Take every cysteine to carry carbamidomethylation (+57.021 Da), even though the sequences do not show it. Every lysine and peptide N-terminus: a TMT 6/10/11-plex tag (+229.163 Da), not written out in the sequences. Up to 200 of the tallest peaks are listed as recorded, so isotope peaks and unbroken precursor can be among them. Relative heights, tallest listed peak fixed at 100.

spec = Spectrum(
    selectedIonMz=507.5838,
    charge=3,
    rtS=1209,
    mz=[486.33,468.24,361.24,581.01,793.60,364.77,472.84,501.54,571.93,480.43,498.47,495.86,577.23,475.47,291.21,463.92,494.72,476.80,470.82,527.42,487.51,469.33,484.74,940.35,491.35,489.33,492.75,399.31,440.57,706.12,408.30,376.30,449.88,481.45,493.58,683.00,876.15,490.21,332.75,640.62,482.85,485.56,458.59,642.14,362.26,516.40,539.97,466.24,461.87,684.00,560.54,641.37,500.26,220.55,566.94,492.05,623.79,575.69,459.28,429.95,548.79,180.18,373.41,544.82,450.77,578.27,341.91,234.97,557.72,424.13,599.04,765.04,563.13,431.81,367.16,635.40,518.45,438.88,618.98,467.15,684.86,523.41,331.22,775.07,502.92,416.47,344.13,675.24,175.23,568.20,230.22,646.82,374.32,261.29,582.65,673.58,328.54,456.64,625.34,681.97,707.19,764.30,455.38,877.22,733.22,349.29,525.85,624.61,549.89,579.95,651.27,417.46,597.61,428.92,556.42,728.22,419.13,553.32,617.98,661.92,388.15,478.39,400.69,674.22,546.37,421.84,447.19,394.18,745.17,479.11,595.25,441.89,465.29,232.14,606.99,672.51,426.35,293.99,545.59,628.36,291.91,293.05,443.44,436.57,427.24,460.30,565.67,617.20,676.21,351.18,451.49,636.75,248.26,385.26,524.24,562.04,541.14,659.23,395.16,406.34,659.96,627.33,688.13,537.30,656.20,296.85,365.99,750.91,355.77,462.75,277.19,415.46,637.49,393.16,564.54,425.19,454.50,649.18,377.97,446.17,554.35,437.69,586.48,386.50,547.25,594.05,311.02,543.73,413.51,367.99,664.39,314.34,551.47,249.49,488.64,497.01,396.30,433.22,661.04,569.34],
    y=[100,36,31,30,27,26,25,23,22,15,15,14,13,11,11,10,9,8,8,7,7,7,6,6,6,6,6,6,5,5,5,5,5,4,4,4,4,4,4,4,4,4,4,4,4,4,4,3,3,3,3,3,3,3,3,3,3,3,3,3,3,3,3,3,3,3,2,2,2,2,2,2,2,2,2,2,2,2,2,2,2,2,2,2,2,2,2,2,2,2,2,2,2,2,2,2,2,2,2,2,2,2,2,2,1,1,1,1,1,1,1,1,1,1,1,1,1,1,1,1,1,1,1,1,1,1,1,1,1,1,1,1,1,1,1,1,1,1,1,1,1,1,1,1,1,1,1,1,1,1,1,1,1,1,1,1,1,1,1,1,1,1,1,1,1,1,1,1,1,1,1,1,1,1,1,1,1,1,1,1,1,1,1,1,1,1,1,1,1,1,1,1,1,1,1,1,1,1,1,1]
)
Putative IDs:
1) THLM(+15.99)SESEWR [0.99]
Mods: oxidation on M4
Mass error: +0.2 ppm
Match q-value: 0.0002
Protein match: Cyclin-dependent kinases regulatory subunit 1 (CKS1B, P61024)
Protein positions: 35-44
Taxon: Homo sapiens
Order not shown by the fragments: S5-E6, S7-E8, W9-R10
Assignments: y2+ 361.24; y4+ 577.23; y7+ 940.35; b1+ 331.22; b2+ 468.24; b3++ 291.21; b4++ 364.77; b6++ 472.84; b8++ 581.01; b6-H2O++ 463.92; b8-H2O++ 571.93; precursor-H2O+++ 501.54; y2+ M+1 362.26; b2+ M+1 469.33; y4+ M+1 578.27

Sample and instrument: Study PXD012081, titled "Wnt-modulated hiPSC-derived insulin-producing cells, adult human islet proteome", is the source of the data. Material from Homo sapiens was analysed. Proteolytic enzyme: trypsin. These are CID spectra acquired on Orbitrap Fusion. Expect fragment mass errors of up to 0.5 m/z.